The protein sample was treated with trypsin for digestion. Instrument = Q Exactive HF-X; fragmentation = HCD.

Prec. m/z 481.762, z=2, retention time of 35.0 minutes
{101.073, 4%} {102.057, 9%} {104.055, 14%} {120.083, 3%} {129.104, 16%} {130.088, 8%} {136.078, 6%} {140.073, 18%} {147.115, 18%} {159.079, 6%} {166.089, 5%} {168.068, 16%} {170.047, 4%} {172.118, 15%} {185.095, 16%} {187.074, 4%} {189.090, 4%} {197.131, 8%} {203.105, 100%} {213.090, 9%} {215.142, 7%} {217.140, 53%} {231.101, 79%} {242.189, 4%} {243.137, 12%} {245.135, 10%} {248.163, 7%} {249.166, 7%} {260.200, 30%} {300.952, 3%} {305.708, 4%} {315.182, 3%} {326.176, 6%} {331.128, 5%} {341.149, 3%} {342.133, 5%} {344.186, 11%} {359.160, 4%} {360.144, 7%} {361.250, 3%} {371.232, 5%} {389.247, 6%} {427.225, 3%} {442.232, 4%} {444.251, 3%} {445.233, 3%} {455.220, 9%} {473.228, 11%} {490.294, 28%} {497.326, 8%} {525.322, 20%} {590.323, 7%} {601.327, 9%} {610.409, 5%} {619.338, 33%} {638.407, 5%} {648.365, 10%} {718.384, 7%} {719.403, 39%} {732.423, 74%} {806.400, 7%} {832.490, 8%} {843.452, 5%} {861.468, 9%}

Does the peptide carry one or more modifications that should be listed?
Negative.

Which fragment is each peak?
{"a2": 203.11, "b2": 231.10, "y6": 732.42, "y5": 619.34, "y2": 260.20, "y4": 490.29, "y1": 147.12, "y1-H2O": 129.10, "internal EI": 243.14, "b3": 344.19, "b4": 473.23, "Imm-E": 102.06, "y5-H2O": 601.33, "y7": 861.47, "b2-H2O": 213.09, "b4-H2O": 455.22, "y1-NH3": 130.09, "internal EI-CO": 215.14, "internal ETE": 360.14, "y3": 389.25, "b3-H2O": 326.18, "internal ETE-H2O": 342.13, "y7-H2O": 843.45, "y3-H2O": 371.23, "y2-H2O": 242.19, "a4": 445.23}

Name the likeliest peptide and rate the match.
TEIETELK (99%)

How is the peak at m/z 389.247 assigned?
The peak at m/z 389.247 is the ion y3, which here means the last 3 residues (ELK), charge 1+.

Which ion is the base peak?
That's a2 at m/z 203.105, in other words the first 2 residues (TE), charge 1+, minus CO.

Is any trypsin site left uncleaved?
None present.

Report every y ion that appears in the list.
y1, y2, y3, y4, y5, y6 and y7.